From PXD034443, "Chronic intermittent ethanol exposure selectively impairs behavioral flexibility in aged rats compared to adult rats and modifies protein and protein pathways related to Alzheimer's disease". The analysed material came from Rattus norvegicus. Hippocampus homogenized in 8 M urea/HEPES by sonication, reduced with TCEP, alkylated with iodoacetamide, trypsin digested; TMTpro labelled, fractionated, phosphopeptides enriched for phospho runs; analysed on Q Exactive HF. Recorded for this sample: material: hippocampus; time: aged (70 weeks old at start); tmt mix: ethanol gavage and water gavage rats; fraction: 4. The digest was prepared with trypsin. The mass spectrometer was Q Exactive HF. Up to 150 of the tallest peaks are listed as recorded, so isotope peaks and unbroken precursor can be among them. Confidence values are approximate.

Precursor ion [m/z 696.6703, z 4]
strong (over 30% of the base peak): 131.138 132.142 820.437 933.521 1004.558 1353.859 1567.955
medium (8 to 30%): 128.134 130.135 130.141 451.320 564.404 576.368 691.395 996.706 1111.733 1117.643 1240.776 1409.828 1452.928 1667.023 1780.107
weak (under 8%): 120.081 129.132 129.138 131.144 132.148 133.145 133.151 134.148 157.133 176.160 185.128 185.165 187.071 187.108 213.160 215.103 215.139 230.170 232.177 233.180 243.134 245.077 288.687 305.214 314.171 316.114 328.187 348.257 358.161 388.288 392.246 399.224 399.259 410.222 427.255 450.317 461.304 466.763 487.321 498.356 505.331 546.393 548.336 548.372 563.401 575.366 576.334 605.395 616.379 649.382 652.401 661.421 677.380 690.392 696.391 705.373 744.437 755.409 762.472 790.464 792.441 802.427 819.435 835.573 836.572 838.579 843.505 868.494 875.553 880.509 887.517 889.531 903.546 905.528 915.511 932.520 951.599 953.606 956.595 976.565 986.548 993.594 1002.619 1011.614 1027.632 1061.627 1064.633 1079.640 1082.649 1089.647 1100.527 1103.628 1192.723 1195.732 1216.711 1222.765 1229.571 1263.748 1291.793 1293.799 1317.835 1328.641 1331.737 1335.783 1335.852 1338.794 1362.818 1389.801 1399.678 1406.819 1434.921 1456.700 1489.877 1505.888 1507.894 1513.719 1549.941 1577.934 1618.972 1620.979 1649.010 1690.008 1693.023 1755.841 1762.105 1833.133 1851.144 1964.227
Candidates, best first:
* (+304.21)-SLADELALVDVLEDK(+304.21)LK(+304.21): 99%
PTMs: a TMTpro tag on the N-terminus, a TMTpro tag on K15 and a TMTpro tag on K17
Chemical formula: C107[13C]21H218N22[15N]6O38
Precursor mass error: +0.3 ppm
Explained intensity: 84%
Backbone bonds with an ion: 16 of 16
Protein match: L-lactate dehydrogenase B chain (Ldhb, P42123)
Protein positions: 44-60
Taxon: Rattus norvegicus
Order not shown by the fragments: none
Explained peaks:
ion	m/z
y1	451.320
y2	564.404
y3	996.706
y4	1111.733
y5	1240.776
y6	1353.859
y7	1452.928
y8	1567.955
y9	1667.023
y10	1780.107
y11	1851.144
y12	1964.227
b1	392.246
b2	505.331
b3	576.368
b4	691.395
b5	820.437
b6	933.521
b7	1004.558
b8	1117.643
b9	1216.711
b10	1331.737
y2-H2O	546.393
y5-H2O	1222.765
y6-H2O	1335.852
y7-H2O	1434.921
y8-H2O	1549.941
y9-H2O	1649.010
y10-H2O	1762.105
y11-H2O	1833.133
b2-H2O	487.321
b5-H2O	802.427
b6-H2O	915.511
b7-H2O	986.548
a3	548.372
a5	792.441
a6	905.528
a7	976.565
a8	1089.647
int LA-CO	157.133
int LA	185.128
int LV-CO	185.165
int AD	187.071
int VD-CO	187.108
int LV	213.160
int VD	215.103
int EL-CO	215.139
int EL	243.134
int DE	245.077
int ELA	314.171
int ADE	316.114
int LVD	328.187
int DEL	358.161
int ALVD	399.224
int ELAL	427.255
int DK(+304.21)	548.336
int DK(+304.21)L	661.421
int EDK(+304.21)	677.380
int LEDK(+304.21)	790.464
whole tag	305.214
tag reporter	128.134
tag reporter	129.132
tag reporter	129.138
tag reporter	130.135
tag reporter	130.141
tag reporter	131.138
tag reporter	131.144
tag reporter	132.142
tag reporter	132.148
tag reporter	133.145
tag reporter	133.151
tag reporter	134.148